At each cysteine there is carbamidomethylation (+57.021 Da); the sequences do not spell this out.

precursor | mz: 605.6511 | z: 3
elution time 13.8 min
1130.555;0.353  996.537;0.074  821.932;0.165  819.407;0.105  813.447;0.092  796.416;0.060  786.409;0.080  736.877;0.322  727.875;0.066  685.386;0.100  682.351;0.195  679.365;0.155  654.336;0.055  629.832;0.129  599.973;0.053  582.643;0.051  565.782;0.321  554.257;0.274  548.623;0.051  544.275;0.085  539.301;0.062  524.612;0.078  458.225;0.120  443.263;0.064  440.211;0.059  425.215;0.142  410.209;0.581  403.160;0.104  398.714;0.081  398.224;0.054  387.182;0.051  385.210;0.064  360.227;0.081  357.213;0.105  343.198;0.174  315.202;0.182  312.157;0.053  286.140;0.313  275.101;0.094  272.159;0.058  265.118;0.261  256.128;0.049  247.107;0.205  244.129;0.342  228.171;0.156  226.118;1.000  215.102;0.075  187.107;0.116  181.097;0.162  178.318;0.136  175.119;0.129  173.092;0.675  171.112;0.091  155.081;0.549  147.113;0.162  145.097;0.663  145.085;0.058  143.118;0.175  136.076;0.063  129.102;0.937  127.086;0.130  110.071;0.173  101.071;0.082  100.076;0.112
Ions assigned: 175.119: y1 +R, 425.215: y3 +YS, 554.257: y4 +E, 682.351: y5 +K, 819.407: y6 +H, 410.209: y6(2+), 1130.555: y9 +PVD, 565.782: y9(2+), 629.832: y10(2+) +K, 679.365: y11(2+) +V, 736.877: y12(2+) +D, 786.409: y13(2+) +V, 524.612: y13(3+), 821.932: y14(2+) +A, 173.092: b2 +AT, 244.129: b3 +A, 343.198: b4 +V, 458.225: b5 +D, 685.386: b7 +VK, 996.537: b10 +PVD, 727.875: y12-18(2+), 155.081: b2-18, 226.118: b3-18, 440.211: b5-18, 145.097: a2, 315.202: a4, 599.973: parent-17(3+), 143.118: int. AV-28, 171.112: int. AV, 187.107: int. VD-28, 215.102: int. VD, 228.171: int. VK, 272.159: int. TAV, 286.140: int. AVD, 312.157: int. PVD, 385.210: int. AVDV, 110.071: imm H, 136.076: imm Y
Match: ATAVDVKPVDHKEYSR (99%)
Elemental formula: C79H127N23O26
Precursor error: -0.4 ppm
Explained intensity: 71%
Bonds covered: 11 of 15
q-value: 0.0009
Observed mass: 1813.931 Da
Order not fixed by the main ion series: A1-T2, P8-D10, Y14-S15

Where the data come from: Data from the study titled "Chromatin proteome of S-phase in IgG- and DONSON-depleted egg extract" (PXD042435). This sample is of Xenopus laevis origin. Experimental condition: material: egg extract replicating chromatin; fraction: band 08. Proteins were cut into peptides with trypsin. Acquisition instrument: Orbitrap Fusion Lumos.